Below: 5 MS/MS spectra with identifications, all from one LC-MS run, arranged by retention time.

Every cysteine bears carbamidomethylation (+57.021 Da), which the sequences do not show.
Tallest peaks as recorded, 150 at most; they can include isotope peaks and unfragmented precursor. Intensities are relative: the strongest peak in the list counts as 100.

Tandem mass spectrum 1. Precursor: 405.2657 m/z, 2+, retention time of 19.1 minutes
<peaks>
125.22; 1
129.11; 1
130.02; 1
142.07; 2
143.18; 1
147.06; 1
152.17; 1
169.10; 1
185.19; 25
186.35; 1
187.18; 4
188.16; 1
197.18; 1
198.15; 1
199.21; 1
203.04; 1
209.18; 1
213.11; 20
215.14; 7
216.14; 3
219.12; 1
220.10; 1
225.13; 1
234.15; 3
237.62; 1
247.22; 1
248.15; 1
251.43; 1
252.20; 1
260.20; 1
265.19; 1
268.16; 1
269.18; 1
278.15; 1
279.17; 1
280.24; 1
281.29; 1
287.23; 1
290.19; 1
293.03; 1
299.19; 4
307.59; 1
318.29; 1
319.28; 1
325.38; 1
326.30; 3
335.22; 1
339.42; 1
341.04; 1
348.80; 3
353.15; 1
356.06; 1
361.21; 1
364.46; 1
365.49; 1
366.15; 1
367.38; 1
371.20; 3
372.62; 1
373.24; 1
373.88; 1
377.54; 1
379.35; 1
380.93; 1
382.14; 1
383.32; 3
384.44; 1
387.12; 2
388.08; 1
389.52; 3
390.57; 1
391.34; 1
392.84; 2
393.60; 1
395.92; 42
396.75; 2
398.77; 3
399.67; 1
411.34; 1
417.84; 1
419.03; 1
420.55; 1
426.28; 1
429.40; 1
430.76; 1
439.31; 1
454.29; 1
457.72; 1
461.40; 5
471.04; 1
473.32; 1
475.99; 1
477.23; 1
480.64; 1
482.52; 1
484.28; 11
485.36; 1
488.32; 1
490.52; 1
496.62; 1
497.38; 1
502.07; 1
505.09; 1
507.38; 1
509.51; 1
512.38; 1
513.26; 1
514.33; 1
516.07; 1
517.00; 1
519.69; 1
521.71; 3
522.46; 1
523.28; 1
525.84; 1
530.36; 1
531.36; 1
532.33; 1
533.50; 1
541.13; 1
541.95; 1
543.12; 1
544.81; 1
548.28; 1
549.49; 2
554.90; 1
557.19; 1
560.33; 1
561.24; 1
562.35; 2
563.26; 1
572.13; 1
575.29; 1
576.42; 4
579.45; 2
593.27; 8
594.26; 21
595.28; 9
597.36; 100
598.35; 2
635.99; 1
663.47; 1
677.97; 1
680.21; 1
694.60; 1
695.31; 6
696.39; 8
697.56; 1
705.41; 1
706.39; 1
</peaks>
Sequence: IVLIHSK
Probability: 0.99
Competing matches: none in contention
What each peak is:
ion	m/z
y(2)	234.15
y(3)	371.20
y(4)	484.28
y(5)	597.36
y(5)²⁺	299.19
y(6)	696.39
y(6)²⁺	348.80
b(2)	213.11
b(3)	326.30
b(5)	576.42
y(5)-H2O	579.45
a(2)	185.19
precursor-H2O²⁺	395.92
y(4) M+1	485.36
y(5) M+1	598.35
y(6) M+1	697.56

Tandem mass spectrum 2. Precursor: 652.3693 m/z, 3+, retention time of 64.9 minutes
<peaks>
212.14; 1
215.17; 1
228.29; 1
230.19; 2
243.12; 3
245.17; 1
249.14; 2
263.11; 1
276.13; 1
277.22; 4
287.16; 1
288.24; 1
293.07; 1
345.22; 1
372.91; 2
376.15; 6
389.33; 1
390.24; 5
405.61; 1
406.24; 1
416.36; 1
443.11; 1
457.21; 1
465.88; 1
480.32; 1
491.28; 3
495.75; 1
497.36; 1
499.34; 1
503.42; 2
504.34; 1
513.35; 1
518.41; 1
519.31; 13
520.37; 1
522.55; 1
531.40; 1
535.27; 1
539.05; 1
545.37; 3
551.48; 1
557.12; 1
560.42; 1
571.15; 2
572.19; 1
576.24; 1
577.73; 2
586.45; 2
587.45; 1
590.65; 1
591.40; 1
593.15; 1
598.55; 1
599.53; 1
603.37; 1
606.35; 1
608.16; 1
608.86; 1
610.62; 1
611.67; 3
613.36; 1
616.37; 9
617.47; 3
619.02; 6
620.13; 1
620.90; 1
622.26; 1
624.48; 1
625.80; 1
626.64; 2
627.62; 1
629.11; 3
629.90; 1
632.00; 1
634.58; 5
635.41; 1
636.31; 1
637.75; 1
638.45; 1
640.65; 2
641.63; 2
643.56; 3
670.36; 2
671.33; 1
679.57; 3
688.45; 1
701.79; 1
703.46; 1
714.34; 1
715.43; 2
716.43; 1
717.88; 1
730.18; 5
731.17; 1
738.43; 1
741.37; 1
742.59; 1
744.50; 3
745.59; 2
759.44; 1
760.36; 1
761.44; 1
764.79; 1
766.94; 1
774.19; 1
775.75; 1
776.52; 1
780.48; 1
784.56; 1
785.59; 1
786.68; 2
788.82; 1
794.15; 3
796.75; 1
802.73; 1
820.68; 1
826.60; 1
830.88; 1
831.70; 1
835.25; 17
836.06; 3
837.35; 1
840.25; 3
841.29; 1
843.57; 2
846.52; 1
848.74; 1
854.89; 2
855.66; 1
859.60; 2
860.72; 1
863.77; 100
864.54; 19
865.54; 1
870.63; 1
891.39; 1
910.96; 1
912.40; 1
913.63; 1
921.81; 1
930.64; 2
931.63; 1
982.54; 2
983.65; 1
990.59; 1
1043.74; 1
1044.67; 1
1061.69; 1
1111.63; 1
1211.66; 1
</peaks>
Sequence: TKGPITGEQIADKLNLTR
Probability: 0.99
Competing matches: none in contention
What each peak is:
ion	m/z
y(4)	503.42
y(5)	616.37
y(6)	744.50
y(12)²⁺	679.57
y(13)²⁺	730.18
y(15)²⁺	835.25
y(16)²⁺	863.77
b(2)	230.19
b(5)²⁺	249.14
y(4) M+1	504.34
y(5) M+1	617.47
y(6) M+1	745.59

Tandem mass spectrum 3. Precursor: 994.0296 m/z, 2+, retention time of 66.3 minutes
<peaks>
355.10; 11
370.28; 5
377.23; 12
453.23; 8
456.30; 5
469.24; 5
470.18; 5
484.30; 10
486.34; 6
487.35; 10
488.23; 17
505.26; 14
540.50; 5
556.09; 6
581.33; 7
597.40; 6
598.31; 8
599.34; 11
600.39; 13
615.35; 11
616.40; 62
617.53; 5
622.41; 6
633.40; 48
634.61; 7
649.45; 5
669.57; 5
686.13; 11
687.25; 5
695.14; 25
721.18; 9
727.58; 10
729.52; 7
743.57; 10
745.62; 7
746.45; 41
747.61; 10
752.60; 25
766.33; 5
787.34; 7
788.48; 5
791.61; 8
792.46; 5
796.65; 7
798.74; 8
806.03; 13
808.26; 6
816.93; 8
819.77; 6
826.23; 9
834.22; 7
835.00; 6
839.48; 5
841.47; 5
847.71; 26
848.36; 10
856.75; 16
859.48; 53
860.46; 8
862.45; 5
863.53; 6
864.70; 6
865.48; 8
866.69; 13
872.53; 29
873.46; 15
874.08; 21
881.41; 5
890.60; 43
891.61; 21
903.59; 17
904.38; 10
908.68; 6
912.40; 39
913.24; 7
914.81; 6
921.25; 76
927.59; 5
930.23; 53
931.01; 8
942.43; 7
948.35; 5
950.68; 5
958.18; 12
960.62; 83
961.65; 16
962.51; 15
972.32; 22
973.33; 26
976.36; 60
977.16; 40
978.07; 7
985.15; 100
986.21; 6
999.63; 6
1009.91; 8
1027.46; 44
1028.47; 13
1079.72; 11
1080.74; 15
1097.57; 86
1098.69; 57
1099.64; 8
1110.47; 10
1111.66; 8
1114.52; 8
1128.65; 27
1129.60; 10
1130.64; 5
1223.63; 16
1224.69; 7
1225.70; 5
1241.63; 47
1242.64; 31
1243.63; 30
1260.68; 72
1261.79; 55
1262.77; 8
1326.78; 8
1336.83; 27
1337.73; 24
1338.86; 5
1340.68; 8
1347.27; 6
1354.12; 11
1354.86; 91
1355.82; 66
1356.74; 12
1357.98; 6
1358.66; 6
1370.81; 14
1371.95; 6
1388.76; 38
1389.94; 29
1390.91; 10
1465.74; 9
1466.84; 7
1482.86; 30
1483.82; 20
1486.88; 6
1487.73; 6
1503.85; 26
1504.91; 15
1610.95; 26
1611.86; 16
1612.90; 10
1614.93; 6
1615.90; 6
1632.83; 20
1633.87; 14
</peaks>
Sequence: GAILEDKYHTLIQQTEK
Probability: 0.99
Competing matches: none in contention
What each peak is:
ion	m/z
y(3)	377.23
y(4)	505.26
y(5)	633.40
y(6)	746.45
y(7)	859.48
y(8)	960.62
y(9)	1097.57
y(10)	1260.68
y(11)	1388.76
y(11)²⁺	695.14
y(12)	1503.85
y(12)²⁺	752.60
y(13)	1632.83
y(13)²⁺	816.93
y(15)²⁺	930.23
b(5)	484.30
b(6)	599.34
b(8)	890.60
b(9)	1027.46
b(10)	1128.65
b(11)	1241.63
b(12)	1354.86
b(13)	1482.86
b(14)	1610.95
y(4)-NH3	488.23
y(5)-H2O	615.35
y(7)-H2O	841.47
y(11)-H2O	1370.81
y(12)-NH3	1486.88
y(13)-H2O	1614.93
b(6)-H2O	581.33
b(8)-H2O	872.53
b(11)-H2O	1223.63
b(12)-H2O	1336.83
b(13)-NH3	1465.74
a(5)	456.30
a(8)	862.45
a(12)	1326.78
b(16)²⁺ or y(15)-H2O²⁺	921.25
precursor-H2O²⁺	985.15
y(6) M+1	747.61
y(7) M+1	860.46
b(8) M+1	891.61
y(8) M+1	961.65
b(9) M+1	1028.47
y(9) M+1	1098.69
b(10) M+1	1129.60
b(11) M+1	1242.64
y(10) M+1	1261.79
b(12) M+1	1355.82
y(11)-H2O M+1	1371.95
y(11) M+1	1389.94
b(13)-NH3 M+1	1466.84
b(13) M+1	1483.82
y(12)-NH3 M+1	1487.73
y(12) M+1	1504.91
b(14) M+1	1611.86
y(13) M+1	1633.87

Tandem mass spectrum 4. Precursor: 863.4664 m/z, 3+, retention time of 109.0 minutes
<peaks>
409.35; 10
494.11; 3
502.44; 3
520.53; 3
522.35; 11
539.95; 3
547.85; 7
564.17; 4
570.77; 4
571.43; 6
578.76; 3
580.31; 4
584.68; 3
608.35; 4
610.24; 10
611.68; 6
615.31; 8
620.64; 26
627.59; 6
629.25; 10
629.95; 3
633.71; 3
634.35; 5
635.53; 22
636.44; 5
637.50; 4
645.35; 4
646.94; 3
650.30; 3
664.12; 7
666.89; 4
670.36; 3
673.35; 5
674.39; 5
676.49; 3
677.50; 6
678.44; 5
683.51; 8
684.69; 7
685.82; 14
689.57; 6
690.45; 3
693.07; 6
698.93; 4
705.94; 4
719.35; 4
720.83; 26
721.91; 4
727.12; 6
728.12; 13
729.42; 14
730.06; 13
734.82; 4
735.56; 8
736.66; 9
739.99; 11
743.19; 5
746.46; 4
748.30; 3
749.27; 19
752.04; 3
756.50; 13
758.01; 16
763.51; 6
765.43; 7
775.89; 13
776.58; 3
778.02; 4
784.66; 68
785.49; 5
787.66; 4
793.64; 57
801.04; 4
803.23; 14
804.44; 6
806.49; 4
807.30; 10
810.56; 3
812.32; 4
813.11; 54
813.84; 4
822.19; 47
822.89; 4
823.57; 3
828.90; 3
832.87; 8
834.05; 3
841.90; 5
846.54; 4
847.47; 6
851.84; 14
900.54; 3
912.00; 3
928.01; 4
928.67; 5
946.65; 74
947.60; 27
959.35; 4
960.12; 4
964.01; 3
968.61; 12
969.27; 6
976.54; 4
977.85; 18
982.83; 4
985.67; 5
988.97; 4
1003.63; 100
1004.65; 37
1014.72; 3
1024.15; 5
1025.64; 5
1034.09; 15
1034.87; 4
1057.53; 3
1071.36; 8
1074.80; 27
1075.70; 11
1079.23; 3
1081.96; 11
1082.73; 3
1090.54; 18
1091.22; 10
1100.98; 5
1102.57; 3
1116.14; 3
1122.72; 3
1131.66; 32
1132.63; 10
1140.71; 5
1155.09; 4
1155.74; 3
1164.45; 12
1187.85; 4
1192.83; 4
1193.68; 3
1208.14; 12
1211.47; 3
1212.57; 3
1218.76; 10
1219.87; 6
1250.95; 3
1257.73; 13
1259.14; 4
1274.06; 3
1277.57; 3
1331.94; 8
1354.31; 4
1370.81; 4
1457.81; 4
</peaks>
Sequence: TIASQHNAYATVISGAGPTILIFSR
Probability: 0.99
Competing matches: none in contention
What each peak is:
ion	m/z
y(3)	409.35
y(4)	522.35
y(5)	635.53
y(8)	946.65
y(9)	1003.63
y(10)	1074.80
y(11)	1131.66
y(12)	1218.76
y(12)²⁺	610.24
y(13)	1331.94
b(8)	823.57
b(10)	1057.53
b(12)	1257.73
b(12)²⁺	629.25
b(13)	1370.81
b(13)²⁺	685.82
b(14)	1457.81
b(14)²⁺	729.42
b(16)²⁺	793.64
b(17)²⁺	822.19
b(20)²⁺	977.85
b(21)²⁺	1034.09
b(22)²⁺	1090.54
b(23)²⁺	1164.45
b(24)²⁺	1208.14
b(16)-H2O²⁺	784.66
b(17)-H2O²⁺	813.11
b(9)-H2O or b(20)-H2O²⁺	968.61
y(5) M+1	636.44
y(8) M+1	947.60
y(9) M+1	1004.65
y(10) M+1	1075.70
y(11) M+1	1132.63
y(12) M+1	1219.87

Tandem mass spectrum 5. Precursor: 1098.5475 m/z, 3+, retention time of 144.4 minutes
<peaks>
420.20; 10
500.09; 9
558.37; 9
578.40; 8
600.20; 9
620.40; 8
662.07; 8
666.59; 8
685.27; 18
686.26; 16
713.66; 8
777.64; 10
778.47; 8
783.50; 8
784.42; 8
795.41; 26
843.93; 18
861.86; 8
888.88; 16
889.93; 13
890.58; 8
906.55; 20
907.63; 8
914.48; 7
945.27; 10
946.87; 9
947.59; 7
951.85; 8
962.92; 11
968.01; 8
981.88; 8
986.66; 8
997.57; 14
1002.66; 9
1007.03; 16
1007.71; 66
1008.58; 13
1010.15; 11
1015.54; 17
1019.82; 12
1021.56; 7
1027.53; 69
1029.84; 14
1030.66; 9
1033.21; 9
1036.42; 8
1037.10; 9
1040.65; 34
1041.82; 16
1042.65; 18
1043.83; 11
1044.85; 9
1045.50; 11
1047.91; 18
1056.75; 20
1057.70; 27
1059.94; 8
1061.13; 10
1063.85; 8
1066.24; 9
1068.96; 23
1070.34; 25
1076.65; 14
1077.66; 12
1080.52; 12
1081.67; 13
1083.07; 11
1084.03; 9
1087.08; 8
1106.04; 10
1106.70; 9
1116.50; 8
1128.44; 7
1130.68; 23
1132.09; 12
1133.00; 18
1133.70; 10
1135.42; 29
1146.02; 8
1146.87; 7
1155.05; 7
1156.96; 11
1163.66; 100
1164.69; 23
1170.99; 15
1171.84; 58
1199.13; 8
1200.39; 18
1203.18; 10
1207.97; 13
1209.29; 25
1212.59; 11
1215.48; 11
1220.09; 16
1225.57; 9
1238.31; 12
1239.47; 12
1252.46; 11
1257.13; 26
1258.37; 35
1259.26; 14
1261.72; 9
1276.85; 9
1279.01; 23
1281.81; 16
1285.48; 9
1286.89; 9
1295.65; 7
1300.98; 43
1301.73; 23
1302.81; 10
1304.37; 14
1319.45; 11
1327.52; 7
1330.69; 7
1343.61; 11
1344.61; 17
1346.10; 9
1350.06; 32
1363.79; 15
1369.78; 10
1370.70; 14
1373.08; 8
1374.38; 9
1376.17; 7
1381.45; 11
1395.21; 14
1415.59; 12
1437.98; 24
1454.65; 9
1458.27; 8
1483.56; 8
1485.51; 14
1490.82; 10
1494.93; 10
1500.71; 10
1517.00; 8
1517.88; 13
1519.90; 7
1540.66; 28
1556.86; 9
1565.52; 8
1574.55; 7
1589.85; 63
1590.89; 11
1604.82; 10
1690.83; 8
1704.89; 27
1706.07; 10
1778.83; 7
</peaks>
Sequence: TIPVDDKEVMQIFSTPESLGVTEDEILCK
Probability: 0.99
Competing matches: none in contention
What each peak is:
ion	m/z
y(7)	906.55
y(8)	1007.71
y(9)	1106.70
y(10)	1163.66
y(11)	1276.85
y(12)	1363.79
y(14)	1589.85
y(14)²⁺	795.41
y(15)	1690.83
y(18)²⁺	1019.82
y(23)²⁺	1327.52
y(27)³⁺	1027.53
b(9)	997.57
b(12)	1369.78
b(13)	1517.00
b(15)	1704.89
b(19)²⁺	1066.24
b(25)²⁺	1381.45
b(26)²⁺	1437.98
b(28)²⁺	1574.55
b(28)-H2O²⁺	1565.52
y(7) M+1	907.63
y(8) M+1	1008.58
y(10) M+1	1164.69
y(14) M+1	1590.89
b(15) M+1	1706.07

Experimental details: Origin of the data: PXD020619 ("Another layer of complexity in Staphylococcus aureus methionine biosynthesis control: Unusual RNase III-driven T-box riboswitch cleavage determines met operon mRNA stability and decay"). The origin of the sample is Staphylococcus aureus subsp. aureus str. Newman. Sample conditions: strain: Newman; material: cells; medium: chemically defined medium without methionine; treatment: methionine addition after methionine deprivation; dose: 10 mM methionine; time: 240 min after methionine addition; method: Orbitrap Elite, label-free. Peptides were generated by digestion with trypsin. The technique used to fragment the peptides was CID. Fragments were measured at unit resolution, so match them within 0.5 m/z.